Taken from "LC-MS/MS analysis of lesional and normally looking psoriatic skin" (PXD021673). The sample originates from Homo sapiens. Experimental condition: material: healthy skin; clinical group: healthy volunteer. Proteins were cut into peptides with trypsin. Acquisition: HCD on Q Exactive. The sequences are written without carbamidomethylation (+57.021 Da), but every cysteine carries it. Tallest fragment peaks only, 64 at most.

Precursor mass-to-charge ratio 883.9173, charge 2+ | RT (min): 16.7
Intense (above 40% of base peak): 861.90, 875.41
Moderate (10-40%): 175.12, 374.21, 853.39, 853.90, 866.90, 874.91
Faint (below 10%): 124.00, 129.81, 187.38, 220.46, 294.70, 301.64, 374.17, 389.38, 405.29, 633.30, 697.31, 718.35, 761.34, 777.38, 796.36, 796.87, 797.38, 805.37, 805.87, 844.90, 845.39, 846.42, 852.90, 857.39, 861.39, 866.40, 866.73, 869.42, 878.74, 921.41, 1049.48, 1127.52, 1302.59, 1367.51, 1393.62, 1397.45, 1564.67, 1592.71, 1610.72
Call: TGTSTGGRQGSHHEQAR, strong
PTMs: none
Chemical formula: C68H111N29O27
Theoretical neutral mass: 1765.8204 Da
Mass error: -0.2 ppm
Cleavages seen: 7 of 16
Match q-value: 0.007
Protein match: Filaggrin (FLG, P20930)
Precursor neutral mass: 1765.820 Da
Fragment assignments: 875.41 = precursor-NH3^2+; 874.91 = precursor-H2O^2+; 175.12 = y1; 374.21 = y3; 1393.62 = b14; 1127.52 = b12; 796.87 = b16^2+; 921.41 = y8; 761.34 = b15^2+; 1049.48 = y9; 1592.71 = b16; 697.31 = b14^2+; 718.35 = b8; 846.42 = b9; 1302.59 = y12-NH3; 777.38 = y6; 796.36 = y15-NH3^2+